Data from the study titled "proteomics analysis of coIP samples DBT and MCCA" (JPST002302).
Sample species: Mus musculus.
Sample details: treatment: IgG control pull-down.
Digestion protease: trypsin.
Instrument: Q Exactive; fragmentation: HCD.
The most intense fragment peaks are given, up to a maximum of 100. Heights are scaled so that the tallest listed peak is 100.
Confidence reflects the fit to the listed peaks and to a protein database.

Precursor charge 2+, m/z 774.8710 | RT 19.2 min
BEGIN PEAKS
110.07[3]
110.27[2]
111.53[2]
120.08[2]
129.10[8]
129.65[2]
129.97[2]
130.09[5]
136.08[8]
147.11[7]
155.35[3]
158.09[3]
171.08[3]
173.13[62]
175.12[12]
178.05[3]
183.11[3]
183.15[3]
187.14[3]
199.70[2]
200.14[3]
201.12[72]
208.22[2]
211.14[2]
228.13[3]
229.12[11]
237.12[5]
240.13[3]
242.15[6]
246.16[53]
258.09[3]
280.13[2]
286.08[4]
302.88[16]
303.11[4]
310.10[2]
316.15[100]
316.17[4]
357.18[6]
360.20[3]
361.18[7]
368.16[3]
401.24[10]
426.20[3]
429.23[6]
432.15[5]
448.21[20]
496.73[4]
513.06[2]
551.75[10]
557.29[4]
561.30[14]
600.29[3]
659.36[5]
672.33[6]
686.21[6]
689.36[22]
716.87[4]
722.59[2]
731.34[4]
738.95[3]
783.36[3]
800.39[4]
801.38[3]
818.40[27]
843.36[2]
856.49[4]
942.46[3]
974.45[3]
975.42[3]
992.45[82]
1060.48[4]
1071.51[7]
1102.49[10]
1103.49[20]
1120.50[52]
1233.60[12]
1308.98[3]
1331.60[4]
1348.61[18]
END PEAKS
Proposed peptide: SLDIQC(+71.04)EQLSDAR
Estimated probability: 90%
Theoretical neutral mass: 1547.7250 Da; Share of listed intensity explained: 80%; Bonds covered: 11 of 12; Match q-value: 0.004; Order not fixed by the main ion series: S1-L2
Assignments:
* 175.12 = y1
* 246.16 = y2
* 361.18 = y3
* 448.21 = y4
* 561.30 = y5
* 689.36 = y6
* 818.40 = y7
* 992.45 = y8
* 496.73 = y8^2
* 1120.50 = y9
* 1233.60 = y10
* 1348.61 = y11
* 201.12 = b2
* 316.15 = b3
* 429.23 = b4
* 557.29 = b5
* 731.34 = b6
* 158.09 = y1-NH3
* 672.33 = y6-NH3
* 800.39 = y7-H2O
* 801.38 = y7-NH3
* 975.42 = y8-NH3
* 1102.49 = y9-H2O
* 1103.49 = y9-NH3
* 551.75 = y9-H2O^2
* 1331.60 = y11-NH3
* 183.11 = b2-H2O
* 843.36 = b7-NH3
* 173.13 = a2
* 401.24 = a4
* 229.12 = internal LD
* 242.15 = internal IQ
* 303.11 = internal QC(+71.04)
* 357.18 = internal DIQ
* 432.15 = internal QC(+71.04)E